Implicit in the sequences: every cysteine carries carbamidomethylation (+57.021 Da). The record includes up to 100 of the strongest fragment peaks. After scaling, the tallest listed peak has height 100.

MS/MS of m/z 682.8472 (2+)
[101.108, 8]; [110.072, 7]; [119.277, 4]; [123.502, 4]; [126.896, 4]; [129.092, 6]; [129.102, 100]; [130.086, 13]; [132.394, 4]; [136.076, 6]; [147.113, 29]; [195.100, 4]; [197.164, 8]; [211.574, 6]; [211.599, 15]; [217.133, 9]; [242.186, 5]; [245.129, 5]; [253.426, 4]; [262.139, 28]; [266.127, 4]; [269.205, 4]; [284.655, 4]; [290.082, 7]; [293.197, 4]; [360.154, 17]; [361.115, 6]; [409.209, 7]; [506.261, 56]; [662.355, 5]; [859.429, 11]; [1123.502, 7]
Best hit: KICEATGVPFDK
Conf.: near certain
Alternative assignments: n/a
PTMs: only the fixed ones
Calculated mass: 1363.6806 Da
Precursor error: -0.5 ppm
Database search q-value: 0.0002
Source protein: Small ribosomal subunit protein uS13 (rpsM, Q0K642)
Location: 32-43
Species: Cupriavidus necator
Order not shown by the fragments: K1-I2, C3-T6, G7-V8
Ion assignments:
101.11 a1+
129.10 y1-H2O+
130.09 y1-NH3+
147.11 y1+
217.13 internal PF-CO
242.19 b2+
245.13 internal PF
262.14 y2+
290.08 internal CE
360.15 internal PFD
361.12 internal CEA
409.21 y3+
506.26 y4+
662.36 y6+
859.43 b8+
1123.50 y10+

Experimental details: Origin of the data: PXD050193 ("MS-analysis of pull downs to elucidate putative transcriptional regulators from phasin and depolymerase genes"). The sample derives from Cupriavidus necator H16. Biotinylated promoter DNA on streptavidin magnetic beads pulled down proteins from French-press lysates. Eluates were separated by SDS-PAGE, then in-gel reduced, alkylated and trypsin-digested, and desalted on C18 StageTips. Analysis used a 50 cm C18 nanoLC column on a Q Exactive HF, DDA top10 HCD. Sample details: strain: Re2058/pCB113 (derived from H16); material: promoter pull-down eluate from crude protein extract; medium: mineral salts medium with canola oil and urea; treatment: promoter DNA pull-down. The digestion used trypsin. The instrument in this experiment was Q Exactive HF. Where isotope peaks gave a fragment's charge, it was converted to its singly charged m/z.